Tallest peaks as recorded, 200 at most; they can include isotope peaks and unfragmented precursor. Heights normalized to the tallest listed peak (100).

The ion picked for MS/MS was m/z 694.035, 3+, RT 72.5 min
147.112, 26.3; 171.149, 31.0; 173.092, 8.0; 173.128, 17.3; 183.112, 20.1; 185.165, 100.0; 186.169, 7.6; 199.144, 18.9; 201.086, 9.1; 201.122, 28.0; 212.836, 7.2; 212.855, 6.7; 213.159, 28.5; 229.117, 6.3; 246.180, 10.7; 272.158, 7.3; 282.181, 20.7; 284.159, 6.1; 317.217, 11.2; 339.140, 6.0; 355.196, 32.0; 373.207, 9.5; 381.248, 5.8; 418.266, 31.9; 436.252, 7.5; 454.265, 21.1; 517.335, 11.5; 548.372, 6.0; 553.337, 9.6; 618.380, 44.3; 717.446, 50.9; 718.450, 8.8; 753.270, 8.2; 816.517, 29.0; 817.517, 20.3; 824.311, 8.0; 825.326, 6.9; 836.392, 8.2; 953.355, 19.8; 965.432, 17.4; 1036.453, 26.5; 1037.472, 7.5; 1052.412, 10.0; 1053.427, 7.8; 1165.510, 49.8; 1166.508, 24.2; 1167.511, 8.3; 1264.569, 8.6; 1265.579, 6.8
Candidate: LVGGDHAGEEAEVVVTVTAVK [0.99]
Modifications: none | Backbone bonds with an ion: 13 of 20 | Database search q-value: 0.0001 | Order not fixed by the main ion series: L1-V2, G3-E9
Interpreted peaks: 147.11 y1+ | 171.15 internal VV-CO | 173.09 internal TA | 185.17 a2+ | 186.17 a2+ M+1 | 199.14 internal VV | 201.09 internal EA | 201.12 y4-NH3++ | 213.16 b2+ | 229.12 internal EV | 246.18 y2+ | 272.16 internal VTA | 317.22 y3+ | 373.21 internal TVTA | 418.27 y4+ | 517.34 y5+ | 618.38 y6+ | 717.45 y7+ | 718.45 y7+ M+1 | 816.52 y8+ | 817.52 y8+ M+1 | 836.39 b9+ | 965.43 b10+ | 1036.45 b11+ | 1165.51 b12+ | 1166.51 b12+ M+1 | 1167.51 b12+ M+2 | 1264.57 b13+ | 1265.58 b13+ M+1

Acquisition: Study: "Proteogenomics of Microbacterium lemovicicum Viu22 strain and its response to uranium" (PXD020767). The sample is from Microbacterium sp. LEw-1055. Conditions of this sample: strain: Viu22. The peptides result from digestion with trypsin. Instrument for these spectra: Q Exactive HF.